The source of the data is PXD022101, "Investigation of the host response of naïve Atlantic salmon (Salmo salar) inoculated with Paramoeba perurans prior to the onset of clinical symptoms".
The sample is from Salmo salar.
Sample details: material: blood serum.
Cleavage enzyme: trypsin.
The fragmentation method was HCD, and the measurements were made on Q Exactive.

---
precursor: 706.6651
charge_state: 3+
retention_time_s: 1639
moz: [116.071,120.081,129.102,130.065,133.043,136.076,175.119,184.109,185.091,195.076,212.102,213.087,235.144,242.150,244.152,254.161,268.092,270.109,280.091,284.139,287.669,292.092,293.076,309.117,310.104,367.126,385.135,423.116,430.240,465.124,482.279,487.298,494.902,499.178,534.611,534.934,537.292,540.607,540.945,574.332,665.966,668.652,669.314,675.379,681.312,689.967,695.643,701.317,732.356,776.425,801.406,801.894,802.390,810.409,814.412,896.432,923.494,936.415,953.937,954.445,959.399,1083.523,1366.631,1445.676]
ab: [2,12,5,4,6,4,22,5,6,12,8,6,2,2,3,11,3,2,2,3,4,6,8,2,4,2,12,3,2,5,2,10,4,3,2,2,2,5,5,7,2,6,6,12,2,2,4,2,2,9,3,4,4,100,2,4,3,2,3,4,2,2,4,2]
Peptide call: NPDGDPRPWC(+57.02)FTTSPSKR
Conf.: 0.99
Chemical formula: C91H136N28O29S
Calculated mass: 2116.9749 Da
Precursor error: -0.7 ppm
Measured neutral mass: 2116.973 Da
Stretches of unproven order: G4-D5, P6-W9, P15-K17
Labelled peaks:
- 175.119: y1
- 487.298: y4
- 244.152: y4²⁺
- 574.332: y5
- 287.669: y5²⁺
- 675.379: y6
- 776.425: y7
- 923.494: y8
- 1083.523: y9
- 810.409: y13²⁺
- 896.432: y15²⁺
- 668.652: y17³⁺
- 212.102: b2
- 499.178: b5
- 235.144: y4-H2O²⁺
- 801.406: y13-H2O²⁺
- 801.894: y13-NH3²⁺
- 195.076: b2-NH3
- 309.117: b3-H2O
- 310.104: b3-NH3
- 367.126: b4-NH3
- 184.109: a2
- 185.091: int. SP
- 213.087: int. PD
- 254.161: int. PR
- 270.109: int. PDG
- 284.139: int. PW
- 385.135: int. PDGD
- 537.292: int. PRPW
- 120.081: Imm-F
- 133.043: Imm-C(cam)
- 802.390: y13-NH3²⁺+i